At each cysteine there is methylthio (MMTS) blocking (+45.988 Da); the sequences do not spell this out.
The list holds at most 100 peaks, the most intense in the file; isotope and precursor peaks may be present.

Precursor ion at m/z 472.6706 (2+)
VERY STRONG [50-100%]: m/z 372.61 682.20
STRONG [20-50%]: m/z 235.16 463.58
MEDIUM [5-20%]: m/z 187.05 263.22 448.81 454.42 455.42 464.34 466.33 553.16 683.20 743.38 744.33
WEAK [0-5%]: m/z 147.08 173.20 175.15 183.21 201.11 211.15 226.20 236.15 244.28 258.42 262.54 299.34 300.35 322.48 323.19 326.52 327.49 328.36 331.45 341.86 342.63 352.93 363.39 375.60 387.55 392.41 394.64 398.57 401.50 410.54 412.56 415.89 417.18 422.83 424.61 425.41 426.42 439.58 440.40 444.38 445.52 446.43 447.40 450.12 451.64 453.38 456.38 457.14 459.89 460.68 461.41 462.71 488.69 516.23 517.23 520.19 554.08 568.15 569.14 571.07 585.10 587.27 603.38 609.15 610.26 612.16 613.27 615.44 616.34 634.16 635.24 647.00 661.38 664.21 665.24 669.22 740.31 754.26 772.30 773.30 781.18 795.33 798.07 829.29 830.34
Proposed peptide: CIEQCEK
Confidence: almost certain
Formula: C35H61N9O13S4 | Calculated mass: 943.3272 Da | Share of listed intensity explained: 43% | Backbone bonds with an ion: 3 of 6 | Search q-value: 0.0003 | From protein: Stress-induced-phosphoprotein 1 (BEMITA_LOCUS11563, A0A9P0CD75) | Location: 294-300 | Order taken from the database: C1-I2, Q4-E6
Ions assigned:
ion	m/z
y1+	147.08
a2+	235.16
b2+	263.22
parent-H2O++	463.58
y4+	553.16
y4+ isotope	554.08
y5-H2O+	664.21
y5-H2O+ isotope	665.24
y5+	682.20
y5+ isotope	683.20

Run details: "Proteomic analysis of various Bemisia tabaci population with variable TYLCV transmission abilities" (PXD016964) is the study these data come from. Species: Bemisia tabaci. Experimental condition: material: whole adult insects; medium: cotton seedlings. Protease: trypsin. These spectra were measured on LTQ Orbitrap Velos. Fragments were measured at unit resolution, so match them within 0.5 m/z.